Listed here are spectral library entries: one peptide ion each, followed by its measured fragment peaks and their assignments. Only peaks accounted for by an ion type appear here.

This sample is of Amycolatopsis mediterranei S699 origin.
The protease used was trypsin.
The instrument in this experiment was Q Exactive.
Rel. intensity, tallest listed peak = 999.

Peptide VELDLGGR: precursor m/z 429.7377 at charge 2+
72.081 999 immonium V
84.045 28 immonium E-H2O
86.097 397 immonium L/I
88.040 31 immonium D
102.055 69 immonium E
112.087 20 immonium R-NH3
143.118 24 LG-CO internal
158.093 31 y1-NH3
171.113 12 LG internal
175.119 104 y1
201.123 472 a2
229.118 363 b2
232.140 11 y2
289.162 93 y3
342.205 10 b3
385.218 21 y4-NH3
402.245 332 y4
517.271 218 y5
630.355 411 y6
741.387 22 y7-H2O
759.398 86 y7
Confidence: confident